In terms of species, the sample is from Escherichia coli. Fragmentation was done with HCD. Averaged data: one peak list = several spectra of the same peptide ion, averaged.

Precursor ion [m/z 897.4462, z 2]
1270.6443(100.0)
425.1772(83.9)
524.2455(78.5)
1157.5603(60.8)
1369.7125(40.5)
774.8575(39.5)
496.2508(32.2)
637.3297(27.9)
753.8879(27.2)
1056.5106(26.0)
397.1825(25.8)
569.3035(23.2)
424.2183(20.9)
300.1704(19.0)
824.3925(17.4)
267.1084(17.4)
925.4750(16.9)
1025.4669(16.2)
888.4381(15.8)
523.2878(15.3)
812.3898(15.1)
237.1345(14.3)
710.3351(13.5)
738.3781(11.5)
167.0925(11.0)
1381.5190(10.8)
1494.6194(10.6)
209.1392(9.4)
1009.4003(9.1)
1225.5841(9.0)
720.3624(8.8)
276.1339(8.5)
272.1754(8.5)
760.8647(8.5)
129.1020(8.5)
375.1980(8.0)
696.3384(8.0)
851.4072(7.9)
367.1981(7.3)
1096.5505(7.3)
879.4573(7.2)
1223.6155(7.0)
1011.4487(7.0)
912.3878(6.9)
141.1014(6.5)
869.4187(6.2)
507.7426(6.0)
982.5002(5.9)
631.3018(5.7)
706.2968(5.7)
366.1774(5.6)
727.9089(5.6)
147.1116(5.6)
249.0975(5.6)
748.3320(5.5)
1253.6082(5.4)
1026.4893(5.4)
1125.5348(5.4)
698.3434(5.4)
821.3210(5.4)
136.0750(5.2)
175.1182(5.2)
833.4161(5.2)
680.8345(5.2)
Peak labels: 129.10 is y1-H2O; 147.11 is y1; 209.14 is internal HV-CO; 237.13 is internal HV; 249.10 is internal EH-H2O; 267.11 is internal EH; 366.18 is internal EHV; 397.18 is a4; 425.18 is b4; 496.25 is a5; 524.25 is b5; 569.30 is y4; 637.33 is b6; 698.34 is y5; 710.34 is b12²⁺; 720.36 is b7-H2O; 738.38 is b7; 753.89 is y12²⁺; 774.86 is b13²⁺; 812.39 is y6; 824.39 is b14²⁺; 851.41 is b8-H2O; 869.42 is b8; 888.44 is precursor-H2O²⁺; 925.48 is y7; 982.50 is b9; 1056.51 is y8; 1096.55 is b10; 1157.56 is y9; 1225.58 is b11; 1253.61 is y10-NH3; 1270.64 is y10; 1369.71 is y11
Top hit: SAEHVLTMLNEH[+57.0215]EVK
Match probability: 0.95
Formula: C76H124N22O26S
Calculated mass: 1792.8778 Da
Species: Escherichia coli